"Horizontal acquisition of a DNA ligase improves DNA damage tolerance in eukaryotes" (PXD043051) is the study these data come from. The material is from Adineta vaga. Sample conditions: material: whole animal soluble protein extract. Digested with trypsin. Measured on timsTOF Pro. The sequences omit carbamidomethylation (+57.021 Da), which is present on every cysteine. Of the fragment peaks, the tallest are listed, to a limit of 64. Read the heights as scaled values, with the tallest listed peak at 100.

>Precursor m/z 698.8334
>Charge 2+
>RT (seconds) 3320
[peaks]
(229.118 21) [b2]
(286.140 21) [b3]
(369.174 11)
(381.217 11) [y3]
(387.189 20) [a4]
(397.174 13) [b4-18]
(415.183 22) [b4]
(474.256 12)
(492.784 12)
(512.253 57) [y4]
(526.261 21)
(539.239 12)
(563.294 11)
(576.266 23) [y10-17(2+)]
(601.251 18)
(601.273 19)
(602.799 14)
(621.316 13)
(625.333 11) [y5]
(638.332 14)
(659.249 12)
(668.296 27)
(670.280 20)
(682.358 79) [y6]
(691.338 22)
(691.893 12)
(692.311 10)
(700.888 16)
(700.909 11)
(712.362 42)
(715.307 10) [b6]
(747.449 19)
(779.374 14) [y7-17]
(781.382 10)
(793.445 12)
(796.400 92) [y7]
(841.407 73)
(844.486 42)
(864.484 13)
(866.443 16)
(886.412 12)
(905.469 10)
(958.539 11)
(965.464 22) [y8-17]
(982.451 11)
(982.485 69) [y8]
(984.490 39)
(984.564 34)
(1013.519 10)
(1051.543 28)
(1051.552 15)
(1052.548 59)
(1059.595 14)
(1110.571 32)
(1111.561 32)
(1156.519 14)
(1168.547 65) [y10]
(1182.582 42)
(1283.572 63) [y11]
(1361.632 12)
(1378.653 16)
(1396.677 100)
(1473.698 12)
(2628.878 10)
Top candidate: IDGEWNGIMYAK
Certainty: 0.99
Formula: C63H93N15O19S
Calculated mass: 1395.6493 Da
Matched intensity: 37%
Backbone bonds with an ion: 9 of 11
Precursor neutral mass: 1395.652 Da
Order not shown by the fragments: Y10-K12